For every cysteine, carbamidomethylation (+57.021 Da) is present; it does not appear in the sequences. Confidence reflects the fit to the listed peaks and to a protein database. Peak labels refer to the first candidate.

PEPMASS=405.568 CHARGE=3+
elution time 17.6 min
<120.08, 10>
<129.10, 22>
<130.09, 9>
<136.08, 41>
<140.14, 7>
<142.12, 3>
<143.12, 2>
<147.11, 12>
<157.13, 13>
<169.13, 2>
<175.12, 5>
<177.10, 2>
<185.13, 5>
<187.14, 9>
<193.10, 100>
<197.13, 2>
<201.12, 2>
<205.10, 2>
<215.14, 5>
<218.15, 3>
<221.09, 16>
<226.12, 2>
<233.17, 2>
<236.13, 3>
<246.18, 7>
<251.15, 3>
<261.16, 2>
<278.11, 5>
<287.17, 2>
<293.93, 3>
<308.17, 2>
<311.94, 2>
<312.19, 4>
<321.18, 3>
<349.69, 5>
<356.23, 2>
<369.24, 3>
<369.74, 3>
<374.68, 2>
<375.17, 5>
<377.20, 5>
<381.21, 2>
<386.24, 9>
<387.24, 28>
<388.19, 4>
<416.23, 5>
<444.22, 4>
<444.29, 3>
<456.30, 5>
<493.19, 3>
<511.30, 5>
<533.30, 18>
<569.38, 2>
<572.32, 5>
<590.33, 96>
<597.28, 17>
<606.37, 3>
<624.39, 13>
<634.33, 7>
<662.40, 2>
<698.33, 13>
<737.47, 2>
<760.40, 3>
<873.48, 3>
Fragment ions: 147.11 y1 +K | 218.15 y2 +A | 381.21 y3 +Y | 760.40 y6 +EIH | 873.48 y7 +I | 129.10 y1-H2O | 130.09 y1-NH3 | 201.12 y2-NH3 | 136.08 Y immonium
Putative peptide: VNKIEIHYAK
Posterior probability: 90%
Molecular formula: C56H91N15O15
Share of listed intensity explained: 17%

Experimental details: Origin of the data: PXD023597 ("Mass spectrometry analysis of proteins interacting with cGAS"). Species of origin: Homo sapiens. Digestion of the proteins employed trypsin. The mass spectrometer used was LTQ Orbitrap Elite, with HCD as the fragmentation method.